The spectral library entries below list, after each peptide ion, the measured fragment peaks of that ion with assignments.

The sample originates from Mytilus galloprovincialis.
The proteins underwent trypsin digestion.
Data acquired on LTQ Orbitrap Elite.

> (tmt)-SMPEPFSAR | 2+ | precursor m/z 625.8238
* [104.0518,2] [imm. M]
* [110.0708,4]
* [112.0863,3] [imm. R-NH3]
* [116.0703,6]
* [120.0802,3] [imm. F]
* [158.0921,10] [y1-NH3]
* [175.1188,26] [y1]
* [186.1518,2]
* [188.1596,8]
* [199.1066,3]
* [213.0863,2]
* [217.1331,10]
* [227.1021,12]
* [229.1290,4] [y2-NH3]
* [230.1131,2]
* [230.1700,38] [tag ion]
* [245.1280,8]
* [246.1556,5] [y2]
* [253.2413,63]
* [255.2610,56]
* [259.2744,58]
* [287.1907,2]
* [289.2069,11] [a1]
* [297.0240,2]
* [312.5517,2]
* [314.1492,5] [internal-PFS-H2O]
* [316.1612,8] [y3-NH3]
* [317.2018,31] [b1]
* [324.1538,3] [internal-PEP]
* [332.1597,11] [internal-PFS]
* [333.1873,6] [y3]
* [341.3937,2]
* [351.3324,2]
* [358.1414,3] [internal-MPE]
* [365.2360,3]
* [376.2740,3]
* [385.1866,5]
* [387.3658,2]
* [393.2327,4]
* [401.8812,3]
* [402.2342,2]
* [403.1951,4] [internal-PFSA]
* [420.2245,3]
* [420.2462,15] [a2]
* [425.1802,2]
* [430.2321,5] [b2-H2O]
* [433.2977,13]
* [438.0357,2]
* [444.2855,2]
* [448.2421,39] [b2]
* [463.2283,5] [y4-NH3]
* [467.4939,2]
* [517.2744,4]
* [520.4167,2]
* [534.6373,3]
* [545.2907,5] [b3]
* [546.3799,5]
* [554.1401,2]
* [560.2820,22] [y5-NH3]
* [560.6166,2]
* [567.8350,2]
* [577.3086,65] [y5]
* [577.9798,2]
* [580.6343,2]
* [586.8982,3]
* [604.1549,3]
* [632.3407,3]
* [646.3428,22] [a4]
* [674.3370,94] [b4]
* [689.4359,3]
* [743.3666,3]
* [760.4730,5]
* [762.3641,3]
* [780.8508,3]
* [785.2313,3]
* [786.3744,8] [y7-NH3]
* [803.4028,45] [y7]
* [830.5936,3]
* [864.6362,3]
* [890.4600,8]
* [901.6939,3]
* [917.4099,4] [y8-NH3]
* [918.4475,4]
* [934.4484,15] [y8]
* [1021.4697,27]
* [1031.8524,3]
* [1037.2766,4]
* [1037.6929,3]
* [1065.2737,3]
* [1075.4900,8]
* [1075.6028,3]
* [1076.4768,10]
* [1077.4960,10]
* [1079.4877,4]
* [1092.5072,15]
* [1093.5117,45]
* [1094.5149,100]
* [1094.6230,3]
* [1096.5227,43]
* [1098.0244,3]
Est. probability: 0.99

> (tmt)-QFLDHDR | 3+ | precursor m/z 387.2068
* [110.0710,31] [imm. H]
* [113.1068,2]
* [116.0705,3]
* [120.0806,67] [imm. F]
* [141.1020,6]
* [158.0925,4] [y1-NH3]
* [169.0971,3]
* [173.1495,2]
* [175.1189,34] [y1]
* [176.1595,3]
* [182.2134,1]
* [186.0239,1]
* [186.1238,3]
* [186.1537,2]
* [188.1596,2]
* [193.5093,1]
* [206.1385,2]
* [219.2800,1]
* [225.0985,3] [internal-DH-CO]
* [229.1863,2]
* [230.1700,31] [tag ion]
* [235.0825,3]
* [235.9341,1]
* [236.0668,1]
* [240.6783,1]
* [242.0215,2]
* [247.1963,7]
* [251.2470,12]
* [253.0928,20] [internal-DH]
* [255.1094,2]
* [255.2604,12]
* [257.2546,15]
* [261.2681,14]
* [263.6798,1]
* [270.1208,2]
* [273.1192,4] [y2-NH3]
* [273.2129,5]
* [290.1453,20] [y2]
* [301.2067,16]
* [304.1616,8]
* [313.2067,2]
* [318.2341,2]
* [330.2333,30] [a1]
* [349.3051,4]
* [350.1093,3]
* [353.2194,1]
* [356.9352,1]
* [357.2268,4]
* [358.2283,100] [b1]
* [367.1741,1]
* [368.1199,5] [internal-DHD]
* [368.9142,2]
* [392.6513,1]
* [404.9614,4]
* [410.1796,6] [y3-NH3]
* [414.2909,23]
* [427.2040,42] [y3]
* [435.1614,2]
* [444.2581,5]
* [457.3332,5]
* [460.2761,3]
* [472.2516,3]
* [475.3446,2]
* [477.3009,23] [a2]
* [485.3278,30]
* [489.2773,17]
* [505.2964,38] [b2]
* [524.2200,3] [y4-H2O]
* [525.2057,7] [y4-NH3]
* [528.8339,2]
* [538.8273,2]
* [542.2314,27] [y4]
* [556.3651,16]
* [557.0918,2]
* [557.4479,2]
* [561.4573,2]
* [563.9228,2]
* [590.3844,2] [a3]
* [602.3613,11]
* [631.4330,4]
* [648.4841,2]
* [655.3169,6] [y5]
* [673.3994,5]
* [686.2334,2]
* [733.4101,4] [b4]
* [744.4337,2]
* [750.4821,2]
* [753.1298,2]
* [784.2050,2]
* [784.3723,2] [y6-H2O]
* [802.3875,2] [y6]
* [802.5245,2]
* [867.3364,2]
* [925.3749,2]
* [941.2599,2]
* [1076.1721,2]
* [1165.8552,2]
Est. probability: 0.99

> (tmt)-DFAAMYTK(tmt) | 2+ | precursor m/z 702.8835
* [102.9967,2]
* [103.8906,1]
* [104.9686,1]
* [105.3905,1]
* [109.4971,2]
* [118.7015,1]
* [120.0804,3] [imm. F]
* [132.4308,1]
* [136.0760,3] [imm. Y]
* [136.5130,2]
* [138.6133,2]
* [147.4275,2]
* [151.0497,2]
* [156.4495,2]
* [165.8277,2]
* [169.1100,1]
* [173.0797,2]
* [176.1589,2]
* [181.1993,2]
* [186.1524,4]
* [187.1332,2]
* [188.1593,4]
* [192.6463,2]
* [194.7921,2]
* [197.5193,2]
* [201.3482,2]
* [205.2050,2]
* [212.6161,2]
* [227.5712,2]
* [230.1701,40] [tag ion]
* [231.2269,2]
* [248.1800,3]
* [251.2471,80]
* [257.2549,97]
* [259.2621,8]
* [259.2737,100]
* [273.2119,9]
* [290.1490,3] [internal-FAA]
* [302.4403,2]
* [310.3724,2]
* [313.6361,2]
* [322.8980,2]
* [334.1391,2]
* [339.7084,2]
* [345.1969,35] [b1]
* [356.3566,2]
* [376.2761,15] [y1]
* [395.6822,2]
* [417.1884,2]
* [424.6583,2]
* [448.9131,2]
* [464.2704,14] [a2]
* [477.3228,13] [y2]
* [492.2646,17] [b2]
* [504.3172,2]
* [517.1611,2]
* [524.0843,2]
* [535.3059,8] [a3]
* [562.3011,3]
* [563.3021,30] [b3]
* [597.5907,3]
* [606.3422,5] [a4]
* [633.3333,2]
* [634.3395,49] [b4]
* [640.3845,20] [y3]
* [737.3842,6] [a5]
* [765.3802,34] [b5]
* [771.4254,14] [y4]
* [773.8816,3]
* [842.4633,19] [y5]
* [865.9196,3]
* [900.2479,3]
* [913.0349,3]
* [913.5009,9] [y6]
* [918.6106,3]
* [928.4426,9] [b6]
* [1029.4813,6] [b7]
* [1060.5613,5] [y7]
* [1175.5861,10]
* [1246.6221,8]
* [1247.6356,44]
* [1249.6295,22]
* [1289.0486,3]
* [1293.1411,4]
* [1298.5863,3]
Est. probability: 0.99

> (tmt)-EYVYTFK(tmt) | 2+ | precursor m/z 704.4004
* [110.0711,9]
* [120.0807,9] [imm. F]
* [136.0758,10] [imm. Y]
* [170.7202,2]
* [173.1499,3]
* [173.5356,2]
* [174.1633,2]
* [175.1188,3]
* [175.1271,2]
* [176.1594,3]
* [181.3628,2]
* [186.1243,2]
* [186.1531,2]
* [188.1600,5]
* [195.9559,2]
* [196.7142,2]
* [198.5389,2]
* [202.1270,2]
* [229.1668,3]
* [230.1703,58] [tag ion]
* [232.9201,2]
* [248.1806,3]
* [249.1613,2]
* [251.2044,2]
* [253.2415,100]
* [257.2551,78]
* [259.2747,91]
* [263.1385,4]
* [273.6469,2]
* [290.2428,2]
* [296.8657,2]
* [306.0778,3]
* [311.7675,2]
* [312.4986,2]
* [321.9345,2]
* [330.2701,3]
* [331.2183,13] [a1]
* [359.2133,20] [b1]
* [376.2756,18] [y1]
* [390.3166,2]
* [406.0345,2]
* [416.1247,2]
* [444.1420,2]
* [467.7248,2]
* [494.2812,7] [a2]
* [503.9630,2]
* [508.4703,2]
* [509.1589,2]
* [522.2764,36] [b2]
* [523.3451,11] [y2]
* [539.1498,2]
* [549.3287,2]
* [556.3134,2]
* [576.5051,3]
* [576.5537,3]
* [593.3502,8] [a3]
* [610.3743,3]
* [621.3447,20] [b3]
* [624.3917,17] [y3]
* [693.8500,3]
* [710.8090,2]
* [713.7740,3]
* [759.4232,2]
* [784.4045,18] [b4]
* [787.4585,23] [y4]
* [792.5029,2]
* [806.5673,2]
* [849.4567,3]
* [858.0499,3]
* [885.4579,10] [b5]
* [886.4501,4]
* [900.2484,3]
* [903.7164,3]
* [925.3624,3]
* [927.1966,3]
* [1004.5295,3]
* [1049.5796,3] [y6]
* [1117.7390,3]
* [1135.2327,3]
* [1156.0399,3]
* [1178.6309,9]
* [1228.6096,3]
* [1249.3618,3]
* [1249.6714,8]
* [1250.6567,15]
* [1251.6699,24]
* [1295.0303,5]
* [1303.6819,4]
* [1353.1958,4]
Est. probability: 0.99